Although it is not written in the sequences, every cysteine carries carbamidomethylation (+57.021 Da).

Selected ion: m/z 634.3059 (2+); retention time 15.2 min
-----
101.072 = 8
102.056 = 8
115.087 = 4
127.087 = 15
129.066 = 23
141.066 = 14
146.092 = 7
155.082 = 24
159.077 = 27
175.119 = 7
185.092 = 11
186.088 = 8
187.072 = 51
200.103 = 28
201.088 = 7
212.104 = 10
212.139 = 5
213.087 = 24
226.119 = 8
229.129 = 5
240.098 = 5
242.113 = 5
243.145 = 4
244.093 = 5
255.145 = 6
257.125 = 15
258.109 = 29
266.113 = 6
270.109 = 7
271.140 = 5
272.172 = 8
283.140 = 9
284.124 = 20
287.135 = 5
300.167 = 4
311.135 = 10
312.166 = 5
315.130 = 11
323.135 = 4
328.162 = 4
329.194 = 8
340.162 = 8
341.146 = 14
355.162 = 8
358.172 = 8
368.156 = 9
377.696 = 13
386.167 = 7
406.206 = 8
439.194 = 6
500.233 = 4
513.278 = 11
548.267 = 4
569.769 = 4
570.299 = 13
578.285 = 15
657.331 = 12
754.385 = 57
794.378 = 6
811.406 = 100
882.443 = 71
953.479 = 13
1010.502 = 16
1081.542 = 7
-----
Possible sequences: {"GEAGAAGPSGP[Oxidation]AGPR": "likely"}
Interpreted peaks:
175.12  y1
272.17  y2
329.19  y3
513.28  y5
570.30  y6
657.33  y7
754.39  y8
377.70  y8++
811.41  y9
406.21  y9++
882.44  y10
953.48  y11
1010.50  y12
1081.54  y13
187.07  b2
258.11  b3
315.13  b4
386.17  b5
255.15  y2-NH3
312.17  y3-NH3
794.38  y9-NH3
240.10  b3-H2O
368.16  b5-H2O
439.19  b6-H2O
159.08  a2
287.14  a4
358.17  a5
101.07  AG-CO internal
127.09  GP-CO internal
129.07  AG internal
155.08  GP internal
185.09  PS internal
200.10  AGA internal
201.09  EA internal
226.12  AGP internal
242.11  GPS internal
257.13  GAAG internal
271.14  AGAA internal
355.16  PSGP[Oxidation] internal
102.06  imm(E)

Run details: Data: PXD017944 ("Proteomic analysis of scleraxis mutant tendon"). The sample was obtained from Mus musculus. Recorded for this sample: material: plantaris tendon; genotype: scleraxis mutant; treatment: mechanical overload; time: 7 days overload; extract: 4 M guanidine-HCl soluble fraction. Proteins were subjected to digestion with trypsin. Mass spectrometer: Q Exactive.